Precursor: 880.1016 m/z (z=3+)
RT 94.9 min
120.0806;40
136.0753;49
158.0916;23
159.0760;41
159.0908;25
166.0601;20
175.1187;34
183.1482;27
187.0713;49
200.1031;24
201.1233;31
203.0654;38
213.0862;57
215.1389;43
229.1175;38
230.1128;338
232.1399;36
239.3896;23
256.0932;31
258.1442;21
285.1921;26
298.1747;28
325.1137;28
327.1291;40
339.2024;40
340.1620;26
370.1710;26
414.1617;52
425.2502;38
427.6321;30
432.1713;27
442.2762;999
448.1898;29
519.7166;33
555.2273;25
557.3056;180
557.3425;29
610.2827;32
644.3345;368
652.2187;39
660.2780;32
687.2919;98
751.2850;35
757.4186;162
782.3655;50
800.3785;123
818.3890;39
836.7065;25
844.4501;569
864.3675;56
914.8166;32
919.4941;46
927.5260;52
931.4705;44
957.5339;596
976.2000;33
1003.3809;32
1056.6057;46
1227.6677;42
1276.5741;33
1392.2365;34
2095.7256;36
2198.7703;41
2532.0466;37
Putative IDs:
1. DASSAATTLIYDSDGNVLSISDPLGR, 0.99
Mods: none
Calculated mass: 2637.2770 Da
Backbone bonds with an ion: 14 of 25
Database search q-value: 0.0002
Protein match: RHS repeat protein (THSYN_14500, A0A2K8U8Y4)
Location: 383-408
Residues the ladder does not order: D1-A2, S3-A5, A6-L9, Y11-D14, G15-N16, P23-L24
Fragment annotation:
mz,ion
175.1187,y1
232.1399,y2
442.2762,y4
557.3056,y5
644.3345,y6
757.4186,y7
844.4501,y8
957.5339,y9
1056.6057,y10
1227.6677,y12
187.0713,b2
432.1713,b5
818.3890,b9
931.4705,b10
158.0916,y1-17
425.2502,y4-17
256.0932,b3-18
414.1617,b5-18
687.2919,b8-18
800.3785,b9-18
159.0760,a2
201.1233,int LS
203.0654,int DS
213.0862,int DP
215.1389,int TL
230.1128,int SAA
136.0753,imm. Y

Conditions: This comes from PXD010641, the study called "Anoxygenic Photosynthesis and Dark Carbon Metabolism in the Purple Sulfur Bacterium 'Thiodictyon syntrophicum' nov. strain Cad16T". Source species: Candidatus Thiodictyon syntrophicum str. Cad16. Recorded for this sample: strain: Cad16T; genome: GCA_002813775.1; material: cells from in situ dialysis bag culture; medium: autotrophic Pfennig's medium II; setting: Lake Cadagno chemocline, in situ. Proteolysis: trypsin. Spectra were recorded on Q Exactive using HCD fragmentation.